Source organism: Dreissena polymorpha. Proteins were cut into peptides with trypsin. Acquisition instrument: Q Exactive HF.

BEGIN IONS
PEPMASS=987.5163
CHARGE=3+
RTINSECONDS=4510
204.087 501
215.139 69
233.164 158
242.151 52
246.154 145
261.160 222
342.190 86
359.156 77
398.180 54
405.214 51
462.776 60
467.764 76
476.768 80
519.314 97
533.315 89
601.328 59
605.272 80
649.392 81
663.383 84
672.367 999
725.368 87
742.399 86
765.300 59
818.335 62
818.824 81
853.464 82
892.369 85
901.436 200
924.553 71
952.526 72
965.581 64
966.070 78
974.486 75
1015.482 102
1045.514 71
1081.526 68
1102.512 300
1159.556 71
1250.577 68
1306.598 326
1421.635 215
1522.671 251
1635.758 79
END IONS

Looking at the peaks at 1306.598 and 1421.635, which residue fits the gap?
Measured gap 115.037 versus residue mass 115.027: a match to aspartate (D).

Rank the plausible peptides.
NARPTANKVIFLLTDGFSNGGDPTVEAR
Match probability: 99%

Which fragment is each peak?
y6 672.367
y13 1306.598
y11 1102.512
y15 1522.671
int. IF 261.160
y14 1421.635
y9 901.436
int. IF-CO 233.164
y2 246.154
y10 1015.482
b10++ 533.315
b7 725.368
b3 342.190
b12++ 663.383
b8 853.464
b9++ 476.768
y16 1635.758
b9-H2O++ 467.764
b9 952.526
y20-H2O++ 1045.514
int. LT 215.139

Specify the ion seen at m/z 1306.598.
m/z 1306.598 represents y13, namely the last 13 residues (GFSNGGDPTVEAR), charge 1+.

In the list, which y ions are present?
y2, y6, y9, y10, y11, y13, y14, y15 and y16.

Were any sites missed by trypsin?
Missed cleavages: 1; C-terminal to K8.

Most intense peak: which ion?
The signal at m/z 672.367 corresponds to y6, namely the last 6 residues (PTVEAR), charge 1+.